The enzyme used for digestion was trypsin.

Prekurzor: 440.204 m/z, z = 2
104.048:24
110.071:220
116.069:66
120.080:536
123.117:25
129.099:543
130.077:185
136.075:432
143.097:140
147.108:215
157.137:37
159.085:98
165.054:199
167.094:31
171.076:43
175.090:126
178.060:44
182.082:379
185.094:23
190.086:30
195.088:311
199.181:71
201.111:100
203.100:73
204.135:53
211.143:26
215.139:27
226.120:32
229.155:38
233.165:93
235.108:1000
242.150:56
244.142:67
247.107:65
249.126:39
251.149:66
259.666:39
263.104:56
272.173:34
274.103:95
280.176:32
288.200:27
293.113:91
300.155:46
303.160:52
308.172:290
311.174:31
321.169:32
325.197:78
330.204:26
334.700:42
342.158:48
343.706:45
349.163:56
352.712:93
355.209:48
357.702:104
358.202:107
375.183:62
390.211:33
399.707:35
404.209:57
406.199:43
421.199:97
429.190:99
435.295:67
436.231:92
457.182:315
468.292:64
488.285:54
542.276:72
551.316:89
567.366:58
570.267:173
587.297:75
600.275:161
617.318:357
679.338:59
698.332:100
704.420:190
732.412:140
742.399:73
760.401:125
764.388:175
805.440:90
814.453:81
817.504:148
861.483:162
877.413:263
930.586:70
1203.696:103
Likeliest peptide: DFGHIQY, highly likely, 95%
PTMs: none
Formula: C41H54N10O12
Share of listed intensity explained: 40%
Neutral mass: 878.393 Da
Specificity: one end was not made by the enzyme
Residues whose order the peaks leave open: G3-H4
Explained peaks: 110.071 -> immonium H | 120.080 -> immonium F | 136.075 -> immonium Y | 182.082 -> y1 | 235.108 -> a2 | 263.104 -> b2 | 293.113 -> y2-NH3 | 308.172 -> int GHI | 342.158 -> int FGH | 406.199 -> y3-NH3 | 429.190 -> a4 | 436.231 -> int GHIQ | 457.182 -> b4 | 542.276 -> y4-H2O | 570.267 -> b5 | 600.275 -> y5-NH3 | 698.332 -> b6 | 764.388 -> y6